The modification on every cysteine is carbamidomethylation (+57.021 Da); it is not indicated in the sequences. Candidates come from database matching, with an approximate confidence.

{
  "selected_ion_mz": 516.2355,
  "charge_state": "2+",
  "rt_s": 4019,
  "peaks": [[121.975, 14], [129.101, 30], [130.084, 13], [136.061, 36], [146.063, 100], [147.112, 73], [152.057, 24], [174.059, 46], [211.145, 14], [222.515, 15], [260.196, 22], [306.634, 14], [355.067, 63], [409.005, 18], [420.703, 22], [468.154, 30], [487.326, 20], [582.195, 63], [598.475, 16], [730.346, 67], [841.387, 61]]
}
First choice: [Acetyl]-MQY[Phospho]LNIK (99%)
Modified residues: acetylation on the N-terminus and phosphorylation on Y3 | Formula: C43H71N10O15PS | Calculated mass: 1030.4559 Da | Mass error: +0.6 ppm | Matched intensity: 57% | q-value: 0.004 | Protein match: Tyrosine-protein kinase JAK1 (JAK1, P23458) | Protein's organism: Homo sapiens | Precursor neutral mass: 1030.456 Da
Ion assignments:
a1: 146.06
y1: 147.11
y5: 730.35
y6-NH3: 841.39
b1: 174.06
y1-H2O: 129.10
y2: 260.20
y4: 487.33
y1-NH3: 130.08

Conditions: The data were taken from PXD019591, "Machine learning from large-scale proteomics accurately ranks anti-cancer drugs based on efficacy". Species of origin: Homo sapiens. Conditions of this sample: material: cancer cell line. Protein cleavage by trypsin. Spectra were acquired on Q Exactive Plus.